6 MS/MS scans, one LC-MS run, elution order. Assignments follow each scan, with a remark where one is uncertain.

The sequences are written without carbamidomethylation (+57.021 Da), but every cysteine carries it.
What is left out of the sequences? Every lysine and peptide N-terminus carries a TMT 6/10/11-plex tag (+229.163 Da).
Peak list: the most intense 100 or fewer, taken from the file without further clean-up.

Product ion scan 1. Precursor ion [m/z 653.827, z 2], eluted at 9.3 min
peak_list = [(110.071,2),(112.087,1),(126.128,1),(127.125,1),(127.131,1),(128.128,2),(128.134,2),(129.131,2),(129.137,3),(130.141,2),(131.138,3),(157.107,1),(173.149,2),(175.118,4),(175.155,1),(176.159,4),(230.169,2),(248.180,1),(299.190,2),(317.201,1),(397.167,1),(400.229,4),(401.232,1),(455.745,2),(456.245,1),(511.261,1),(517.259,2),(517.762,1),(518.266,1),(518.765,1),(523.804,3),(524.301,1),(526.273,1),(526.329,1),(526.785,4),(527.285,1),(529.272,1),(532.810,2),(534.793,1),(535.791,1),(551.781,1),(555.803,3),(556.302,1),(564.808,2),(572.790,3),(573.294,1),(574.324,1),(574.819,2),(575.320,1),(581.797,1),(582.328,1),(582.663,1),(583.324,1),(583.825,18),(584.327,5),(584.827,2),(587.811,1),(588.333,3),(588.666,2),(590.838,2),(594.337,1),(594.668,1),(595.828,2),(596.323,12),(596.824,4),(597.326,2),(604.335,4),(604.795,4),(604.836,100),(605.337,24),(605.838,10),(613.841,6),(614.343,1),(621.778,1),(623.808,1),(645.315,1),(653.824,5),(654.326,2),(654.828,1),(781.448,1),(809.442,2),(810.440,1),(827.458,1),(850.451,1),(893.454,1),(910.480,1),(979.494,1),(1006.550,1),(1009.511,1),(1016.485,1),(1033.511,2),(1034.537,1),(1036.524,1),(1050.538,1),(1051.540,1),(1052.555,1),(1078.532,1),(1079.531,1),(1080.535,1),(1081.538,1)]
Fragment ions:
ion	m/z
y1	175.118
y3	400.229
y4	529.272
y7	910.480
y7 2+	455.745
b1	397.167
y1-H2O	157.107
y4-H2O	511.261
y7-NH3	893.454
b5-H3PO4	809.442
precursor-H3PO4 2+	604.836
precursor-NH3 2+	645.315
precursor 2+	653.824
imm R-NH3	112.087
cleaved tag	230.169
reporter ion	126.128
reporter ion	127.125
reporter ion	127.131
reporter ion	128.128
reporter ion	128.134
reporter ion	129.131
reporter ion	129.137
reporter ion	130.141
reporter ion	131.138
y3 isotope	401.232
y7 2+ isotope	456.245
precursor-H3PO4 2+ isotope	605.337
precursor-H3PO4 2+ 2nd isotope	605.838
precursor 2+ isotope	654.326
precursor 2+ 2nd isotope	654.828
b5-H3PO4 isotope	810.440
Peptide: S(+79.97)PQREPQR [0.90]
Theoretical neutral mass: 1305.6394 Da

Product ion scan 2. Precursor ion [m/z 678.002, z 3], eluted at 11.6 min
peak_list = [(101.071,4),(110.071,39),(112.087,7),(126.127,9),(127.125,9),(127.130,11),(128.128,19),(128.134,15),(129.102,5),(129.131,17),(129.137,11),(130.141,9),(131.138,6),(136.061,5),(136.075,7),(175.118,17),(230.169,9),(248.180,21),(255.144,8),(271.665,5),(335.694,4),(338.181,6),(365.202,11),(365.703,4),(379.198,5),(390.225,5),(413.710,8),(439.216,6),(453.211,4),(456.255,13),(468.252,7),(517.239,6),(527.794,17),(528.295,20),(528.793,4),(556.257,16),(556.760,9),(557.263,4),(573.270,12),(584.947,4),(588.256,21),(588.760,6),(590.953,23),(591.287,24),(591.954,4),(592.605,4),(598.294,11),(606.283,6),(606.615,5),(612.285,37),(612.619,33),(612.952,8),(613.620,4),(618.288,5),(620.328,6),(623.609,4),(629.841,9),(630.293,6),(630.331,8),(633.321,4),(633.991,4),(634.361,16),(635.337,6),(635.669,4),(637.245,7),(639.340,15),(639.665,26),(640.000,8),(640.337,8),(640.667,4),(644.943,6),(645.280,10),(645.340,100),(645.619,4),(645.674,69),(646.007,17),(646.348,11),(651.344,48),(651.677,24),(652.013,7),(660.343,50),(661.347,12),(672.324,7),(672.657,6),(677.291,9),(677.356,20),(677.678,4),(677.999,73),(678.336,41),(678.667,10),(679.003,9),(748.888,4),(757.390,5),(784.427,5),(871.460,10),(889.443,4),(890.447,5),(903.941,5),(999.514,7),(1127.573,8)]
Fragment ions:
ion	m/z
y1	175.118
y4	456.255
y7	784.427
y8	871.460
y9	999.514
y10	1127.573
b5 2+	453.211
b6 2+	517.239
y2-NH3	255.144
b3-H3PO4 2+	271.665
b4-H3PO4 2+	335.694
b6-H3PO4 2+	468.252
precursor-H3PO4 3+	645.340
precursor-NH3 3+	672.324
precursor 3+	677.999
imm Q	101.071
imm H	110.071
imm R-NH3	112.087
cleaved tag	230.169
reporter ion	126.127
reporter ion	127.125
reporter ion	127.130
reporter ion	128.128
reporter ion	128.134
reporter ion	129.131
reporter ion	129.137
reporter ion	130.141
reporter ion	131.138
precursor-H3PO4 3+ isotope	645.674
precursor-H3PO4 3+ 2nd isotope	646.007
precursor-NH3 3+ isotope	672.657
precursor 3+ isotope	678.336
precursor 3+ 2nd isotope	678.667
precursor 3+ 3rd isotope	679.003
Peptide: RSS(+79.97)QHQQSSLQPSPR [0.55]; else RS(+79.97)SQHQQSSLQPSPR [0.45]
The peaks do not settle the modification site.

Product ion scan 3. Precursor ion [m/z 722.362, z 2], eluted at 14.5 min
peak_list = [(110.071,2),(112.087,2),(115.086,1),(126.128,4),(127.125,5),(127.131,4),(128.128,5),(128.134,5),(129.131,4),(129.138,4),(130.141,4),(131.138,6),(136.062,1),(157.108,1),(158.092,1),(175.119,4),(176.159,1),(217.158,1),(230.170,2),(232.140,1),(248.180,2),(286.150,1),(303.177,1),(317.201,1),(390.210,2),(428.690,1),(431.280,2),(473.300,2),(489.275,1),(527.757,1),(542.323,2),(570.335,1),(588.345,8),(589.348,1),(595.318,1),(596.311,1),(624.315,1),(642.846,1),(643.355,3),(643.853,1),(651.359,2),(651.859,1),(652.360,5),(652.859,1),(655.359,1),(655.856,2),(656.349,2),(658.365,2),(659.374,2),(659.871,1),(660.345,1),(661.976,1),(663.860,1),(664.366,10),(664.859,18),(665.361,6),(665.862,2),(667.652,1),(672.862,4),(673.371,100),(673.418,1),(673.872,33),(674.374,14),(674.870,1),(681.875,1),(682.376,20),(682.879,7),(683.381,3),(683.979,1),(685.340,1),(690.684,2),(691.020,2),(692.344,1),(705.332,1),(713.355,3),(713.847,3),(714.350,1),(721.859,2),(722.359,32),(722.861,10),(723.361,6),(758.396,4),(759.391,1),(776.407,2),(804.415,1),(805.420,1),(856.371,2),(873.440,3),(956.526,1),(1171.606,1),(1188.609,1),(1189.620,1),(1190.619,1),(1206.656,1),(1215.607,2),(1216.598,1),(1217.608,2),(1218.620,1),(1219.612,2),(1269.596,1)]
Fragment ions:
ion	m/z
y1	175.119
y2	232.140
y3	303.177
y4	390.210
y5	489.275
y6	588.345
y8	804.415
b1	317.201
b2	473.300
b5	856.371
b5 2+	428.690
b7 2+	527.757
b10	1269.596
y1-H2O	157.108
y1-NH3	158.092
y3-NH3	286.150
y6-H2O	570.335
y9-H3PO4	873.440
b3-H3PO4	542.323
b5-H3PO4	758.396
b7-H3PO4	956.526
b10-H3PO4	1171.606
precursor-H3PO4 2+	673.371
precursor-H2O 2+	713.355
precursor-NH3 2+	713.847
precursor 2+	722.359
imm R-NH3	112.087
cleaved tag	230.170
reporter ion	126.128
reporter ion	127.125
reporter ion	127.131
reporter ion	128.128
reporter ion	128.134
reporter ion	129.131
reporter ion	129.138
reporter ion	130.141
reporter ion	131.138
y6 isotope	589.348
precursor-H3PO4 2+ isotope	673.872
precursor-H3PO4 2+ 2nd isotope	674.374
precursor-H3PO4 2+ 3rd isotope	674.870
precursor-NH3 2+ isotope	714.350
precursor 2+ isotope	722.861
precursor 2+ 2nd isotope	723.361
y8 isotope	805.420
Peptide: SRS(+79.97)TDVVSAGR [0.95]
Theoretical neutral mass: 1442.7082 Da

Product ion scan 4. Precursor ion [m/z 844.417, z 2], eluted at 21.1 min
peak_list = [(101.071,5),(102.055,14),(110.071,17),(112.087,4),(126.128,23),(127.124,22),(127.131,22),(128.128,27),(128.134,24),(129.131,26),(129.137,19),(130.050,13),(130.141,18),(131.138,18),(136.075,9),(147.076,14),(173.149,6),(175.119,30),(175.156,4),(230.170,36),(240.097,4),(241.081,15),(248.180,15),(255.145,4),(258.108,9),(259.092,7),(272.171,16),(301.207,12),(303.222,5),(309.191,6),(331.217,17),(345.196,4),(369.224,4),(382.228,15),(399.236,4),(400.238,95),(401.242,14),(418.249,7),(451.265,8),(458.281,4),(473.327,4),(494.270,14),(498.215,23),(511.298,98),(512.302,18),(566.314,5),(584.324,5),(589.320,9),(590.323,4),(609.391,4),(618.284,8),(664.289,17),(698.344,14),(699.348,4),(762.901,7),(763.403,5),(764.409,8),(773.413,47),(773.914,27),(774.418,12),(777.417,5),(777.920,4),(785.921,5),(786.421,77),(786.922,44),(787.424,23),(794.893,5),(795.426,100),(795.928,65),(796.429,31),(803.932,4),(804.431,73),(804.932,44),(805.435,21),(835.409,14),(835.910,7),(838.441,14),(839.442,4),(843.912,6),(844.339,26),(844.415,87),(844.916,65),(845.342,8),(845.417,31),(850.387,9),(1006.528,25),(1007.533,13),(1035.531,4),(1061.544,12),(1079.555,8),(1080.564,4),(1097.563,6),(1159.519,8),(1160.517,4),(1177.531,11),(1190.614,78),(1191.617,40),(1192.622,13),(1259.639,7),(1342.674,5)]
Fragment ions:
ion	m/z
y1	175.119
y5	511.298
y8	838.441
y10	1006.528
y12	1190.614
b1	331.217
b2	498.215
b6	850.387
b9	1177.531
y5-NH3	494.270
y13-H3PO4	1259.639
b2-H3PO4	400.238
b4-H3PO4	584.324
b4-H2O	664.289
b9-H3PO4	1079.555
b9-H2O	1159.519
a1	303.222
precursor-H3PO4 2+	795.426
precursor-H2O 2+	835.409
precursor 2+	844.415
imm E	102.055
imm R-NH3	112.087
cleaved tag	230.170
reporter ion	126.128
reporter ion	127.124
reporter ion	127.131
reporter ion	128.128
reporter ion	128.134
reporter ion	129.131
reporter ion	129.137
reporter ion	130.141
reporter ion	131.138
b2-H3PO4 isotope	401.242
y5 isotope	512.302
precursor-H3PO4 2+ isotope	795.928
precursor-H3PO4 2+ 2nd isotope	796.429
precursor-H2O 2+ isotope	835.910
y8 isotope	839.442
precursor 2+ isotope	844.916
precursor 2+ 2nd isotope	845.417
y10 isotope	1007.533
b9-H3PO4 isotope	1080.564
b9-H2O isotope	1160.517
y12 isotope	1191.617
y12 2nd isotope	1192.622
Peptide: TS(+79.97)PSPAPTEPPAAR [0.99]
Theoretical neutral mass: 1686.8181 Da

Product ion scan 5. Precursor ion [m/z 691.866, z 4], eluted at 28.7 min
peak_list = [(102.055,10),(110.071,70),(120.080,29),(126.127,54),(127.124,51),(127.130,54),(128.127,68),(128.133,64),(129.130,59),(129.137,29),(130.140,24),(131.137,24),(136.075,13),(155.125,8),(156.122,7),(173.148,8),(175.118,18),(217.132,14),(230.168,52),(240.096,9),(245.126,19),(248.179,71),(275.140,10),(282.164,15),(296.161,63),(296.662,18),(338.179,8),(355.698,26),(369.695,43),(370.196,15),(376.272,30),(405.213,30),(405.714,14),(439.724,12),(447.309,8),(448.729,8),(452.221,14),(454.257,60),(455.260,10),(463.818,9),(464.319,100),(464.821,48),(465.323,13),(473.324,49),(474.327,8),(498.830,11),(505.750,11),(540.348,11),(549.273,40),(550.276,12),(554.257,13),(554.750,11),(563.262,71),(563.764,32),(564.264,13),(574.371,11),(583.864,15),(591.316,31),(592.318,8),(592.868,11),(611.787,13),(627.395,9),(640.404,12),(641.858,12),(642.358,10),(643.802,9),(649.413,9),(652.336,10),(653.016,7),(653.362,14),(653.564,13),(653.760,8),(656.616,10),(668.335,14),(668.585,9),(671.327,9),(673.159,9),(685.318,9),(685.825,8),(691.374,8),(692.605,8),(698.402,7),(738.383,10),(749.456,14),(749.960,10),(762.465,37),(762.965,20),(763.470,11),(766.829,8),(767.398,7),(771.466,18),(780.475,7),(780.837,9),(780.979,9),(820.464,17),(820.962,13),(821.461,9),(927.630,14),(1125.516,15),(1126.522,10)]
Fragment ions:
ion	m/z
y1	376.272
y2	473.324
y4	927.630
y4 2+	464.319
y7 2+	641.858
y8 2+	698.402
y10 2+	820.464
b2	454.257
b3	591.316
b3 2+	296.161
b4	738.383
b4 2+	369.695
b5 2+	405.213
b6 2+	448.729
b7 2+	505.750
b8	1125.516
b8 2+	563.262
b9 2+	611.787
b10 2+	685.318
y5-H3PO4 2+	498.830
y7-H3PO4 2+	592.868
y8-H3PO4 2+	649.413
y10-H3PO4 2+	771.466
b6-H2O 2+	439.724
b8-H2O 2+	554.257
b8-NH3 2+	554.750
PF-CO internal	217.132
PF internal	245.126
imm H	110.071
imm F	120.080
cleaved tag	230.168
reporter ion	126.127
reporter ion	127.124
reporter ion	127.130
reporter ion	128.127
reporter ion	128.133
reporter ion	129.130
reporter ion	129.137
reporter ion	130.140
reporter ion	131.137
b3 2+ isotope	296.662
b4 2+ isotope	370.196
b5 2+ isotope	405.714
b2 isotope	455.260
y4 2+ isotope	464.821
y4 2+ 2nd isotope	465.323
y2 isotope	474.327
b8 2+ isotope	563.764
b8 2+ 2nd isotope	564.264
b3 isotope	592.318
y7 2+ isotope	642.358
b10 2+ isotope	685.825
y10 2+ isotope	820.962
y10 2+ 2nd isotope	821.461
b8 isotope	1126.522
Peptide: SHHFASNDPFISTS(+79.97)PKPK [0.95]
Theoretical neutral mass: 2763.4354 Da

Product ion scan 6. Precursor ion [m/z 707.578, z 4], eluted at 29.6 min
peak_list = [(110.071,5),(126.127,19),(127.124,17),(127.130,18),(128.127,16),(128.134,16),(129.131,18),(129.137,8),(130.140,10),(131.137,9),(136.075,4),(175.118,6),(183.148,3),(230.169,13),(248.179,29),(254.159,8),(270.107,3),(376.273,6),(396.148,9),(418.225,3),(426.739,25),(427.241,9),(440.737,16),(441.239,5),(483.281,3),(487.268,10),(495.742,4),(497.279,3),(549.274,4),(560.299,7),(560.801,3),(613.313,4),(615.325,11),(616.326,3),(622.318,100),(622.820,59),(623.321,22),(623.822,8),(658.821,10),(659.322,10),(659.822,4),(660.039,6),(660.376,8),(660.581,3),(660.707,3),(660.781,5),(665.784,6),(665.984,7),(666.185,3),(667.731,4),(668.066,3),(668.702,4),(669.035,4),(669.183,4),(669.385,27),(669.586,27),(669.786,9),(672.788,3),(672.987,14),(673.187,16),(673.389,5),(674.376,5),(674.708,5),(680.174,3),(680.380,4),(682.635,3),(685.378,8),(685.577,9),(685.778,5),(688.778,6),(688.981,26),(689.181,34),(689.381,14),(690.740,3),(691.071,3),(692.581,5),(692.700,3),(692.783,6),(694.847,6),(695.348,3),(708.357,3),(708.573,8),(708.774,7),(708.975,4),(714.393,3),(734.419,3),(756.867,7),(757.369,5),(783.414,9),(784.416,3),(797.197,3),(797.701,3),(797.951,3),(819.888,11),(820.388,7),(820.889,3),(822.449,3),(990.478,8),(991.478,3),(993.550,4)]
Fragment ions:
ion	m/z
y1	175.118
y10	990.478
y10 2+	495.742
y12 2+	622.318
y15 2+	756.867
b3	487.268
b4	615.325
b5	714.393
y12-H2O 2+	613.313
y17-H3PO4 2+	819.888
b6-H3PO4	783.414
b8-H3PO4	993.550
PGD internal	270.107
cleaved tag	230.169
reporter ion	126.127
reporter ion	127.124
reporter ion	127.130
reporter ion	128.127
reporter ion	128.134
reporter ion	129.131
reporter ion	129.137
reporter ion	130.140
reporter ion	131.137
b4 isotope	616.326
y12 2+ isotope	622.820
y12 2+ 2nd isotope	623.321
y12 2+ 3rd isotope	623.822
y15 2+ isotope	757.369
b6-H3PO4 isotope	784.416
y17-H3PO4 2+ isotope	820.388
y17-H3PO4 2+ 2nd isotope	820.889
y10 isotope	991.478
Peptide: AADQVS(+79.97)PLGS(+79.97)PGDPRPPVSSSSSSR [0.90]
Theoretical neutral mass: 2826.2789 Da

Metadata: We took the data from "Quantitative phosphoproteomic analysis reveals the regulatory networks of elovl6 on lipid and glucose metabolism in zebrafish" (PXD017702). The sample is from Danio rerio. Digestion was done with trypsin. Fragment spectra were generated by HCD and measured on Q Exactive Plus.